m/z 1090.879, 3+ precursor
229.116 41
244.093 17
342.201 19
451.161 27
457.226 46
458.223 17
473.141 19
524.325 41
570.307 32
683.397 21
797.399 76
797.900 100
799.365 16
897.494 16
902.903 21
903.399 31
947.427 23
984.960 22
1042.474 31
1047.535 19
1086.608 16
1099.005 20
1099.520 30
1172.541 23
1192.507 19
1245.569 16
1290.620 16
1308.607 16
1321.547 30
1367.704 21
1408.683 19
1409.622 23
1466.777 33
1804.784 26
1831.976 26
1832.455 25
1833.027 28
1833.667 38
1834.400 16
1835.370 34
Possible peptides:
  DLLDLLVEAKQEVPSWLENMAYEHHYK	0.90
Modified residues: none; Elemental formula: C149H224N36O45S; Calculated monoisotopic mass: 3269.6067 Da; Intensity explained: 31%; Stretches of unproven order: D1-L2, V7-V13, P14-L17, N19-M20, A21-K27
Peaks accounted for: 229.12 (b2), 342.20 (b3), 457.23 (b4), 570.31 (b5), 683.40 (b6), 902.90 (y14++), 903.40 (y14++ M+1), 947.43 (y7), 1192.51 (y9), 1321.55 (y10), 1466.78 (b13), 1804.78 (y14)

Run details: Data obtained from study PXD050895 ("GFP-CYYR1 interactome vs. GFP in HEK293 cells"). This sample is of Homo sapiens origin. Sample details: strain: HEK293; material: cell lysate; extract: GFP-Trap affinity pull-down. Proteolysis was carried out with trypsin. The spectra come from Q Exactive HF-X, and fragmentation was by HCD.